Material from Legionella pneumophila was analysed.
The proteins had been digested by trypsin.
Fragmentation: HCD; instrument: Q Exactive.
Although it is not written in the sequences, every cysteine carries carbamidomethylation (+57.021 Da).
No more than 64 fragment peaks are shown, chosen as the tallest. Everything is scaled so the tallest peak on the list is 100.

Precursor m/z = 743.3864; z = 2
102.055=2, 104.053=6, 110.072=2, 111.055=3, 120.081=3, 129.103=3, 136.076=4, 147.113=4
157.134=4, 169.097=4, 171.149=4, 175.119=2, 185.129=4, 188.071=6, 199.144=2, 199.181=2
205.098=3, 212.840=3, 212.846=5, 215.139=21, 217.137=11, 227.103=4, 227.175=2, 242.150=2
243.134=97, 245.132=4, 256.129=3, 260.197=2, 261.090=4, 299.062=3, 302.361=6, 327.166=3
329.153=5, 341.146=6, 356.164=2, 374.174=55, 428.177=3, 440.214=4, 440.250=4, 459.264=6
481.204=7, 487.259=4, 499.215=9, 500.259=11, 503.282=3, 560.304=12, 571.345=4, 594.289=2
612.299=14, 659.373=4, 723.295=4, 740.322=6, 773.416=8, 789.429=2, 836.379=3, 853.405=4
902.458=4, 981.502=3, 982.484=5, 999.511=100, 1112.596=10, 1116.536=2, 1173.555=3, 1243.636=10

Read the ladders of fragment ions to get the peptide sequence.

Since the precursor at m/z 743.3864 has charge 2+, its neutral mass is 1484.758 Da.

y series, read from the C-terminus, starting from water plus a proton (19.018):
y1 147.113: +128.095 = K
y2 260.197: +113.084 = L/I
y4 503.282: +243.085 = a mass that would fit D + Q, or E + N, or G + W
y5 560.304: +57.022 = G
y6 659.373: +99.069 = V
y7 773.416: +114.043 = N
y8 902.458: +129.042 = E
y9 999.511: +97.053 = P
y10 1112.596: +113.085 = L/I
y11 1243.636: +131.040 = M
Final y -> MH+: 242.13 = a mass that would fit E + L/I, or K + N

Beginning at a proton (1.007), read the b ions from the N-terminus:
b2 243.134: +242.127 = a mass that would fit E + L/I, or K + N
b3 374.174: +131.040 = M
b4 487.259: +113.085 = L/I

Combined: (242.127 Da)MLPENVG(243.085 Da)LK. These steps give only the mass of each gap. Leu and Ile weigh the same, so both are written L.

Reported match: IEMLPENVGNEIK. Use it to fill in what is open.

Gap 242.127 -> IE (242.127)
Gap 243.085 -> NE (243.086)
Peptide mass: 1484.754 Da (calculated).

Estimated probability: 0.99
Ion assignments: y1+ at 147.113, y2+ at 260.197, y4+ at 503.282, y5+ at 560.304, y6+ at 659.373, y7+ at 773.416, y8+ at 902.458, y9+ at 999.511, y9++ at 500.259, y10+ at 1112.596, y11+ at 1243.636, b2+ at 243.134, b3+ at 374.174, b4+ at 487.259, y1-H2O+ at 129.103, y9-H2O+ at 981.502, y9-NH3+ at 982.484, b3-H2O+ at 356.164, a2+ at 215.139, a4+ at 459.264, internal-ML-CO at 217.137, internal-PE at 227.103, internal-ML at 245.132, internal-EM at 261.090, internal-PEN at 341.146, internal-PENV at 440.214, E immonium at 102.055, M immonium at 104.053